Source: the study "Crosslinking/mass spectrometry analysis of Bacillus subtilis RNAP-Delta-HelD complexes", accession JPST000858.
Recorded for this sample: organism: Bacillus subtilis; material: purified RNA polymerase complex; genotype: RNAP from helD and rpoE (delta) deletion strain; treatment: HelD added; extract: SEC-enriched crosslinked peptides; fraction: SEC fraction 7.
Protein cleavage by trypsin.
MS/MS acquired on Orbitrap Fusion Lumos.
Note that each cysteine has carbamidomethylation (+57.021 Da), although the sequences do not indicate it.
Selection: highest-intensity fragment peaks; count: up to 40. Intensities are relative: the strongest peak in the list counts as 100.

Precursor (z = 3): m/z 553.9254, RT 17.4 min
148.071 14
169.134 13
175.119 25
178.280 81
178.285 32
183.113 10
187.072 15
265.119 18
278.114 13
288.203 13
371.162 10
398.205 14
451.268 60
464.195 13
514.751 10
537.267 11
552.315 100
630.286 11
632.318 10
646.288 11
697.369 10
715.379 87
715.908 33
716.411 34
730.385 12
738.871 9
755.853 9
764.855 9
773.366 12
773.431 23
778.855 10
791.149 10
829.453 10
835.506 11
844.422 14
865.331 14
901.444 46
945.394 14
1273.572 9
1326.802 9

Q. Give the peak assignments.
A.
175.119	y1
288.203	y2
451.268	y3
552.315	y4
715.379	y5
844.422	y6
901.444	y7
1273.572	y10
773.366	y13++
630.286	b6
945.394	b9
697.369	y5-H2O
764.855	y13-NH3++
371.162	b7-H2O++
464.195	b9-H2O++
187.072	int EG
265.119	int YT

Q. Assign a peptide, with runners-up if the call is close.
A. NGSKNEEGEYTYLR, confident, 99%

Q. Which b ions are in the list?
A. b6 and b9.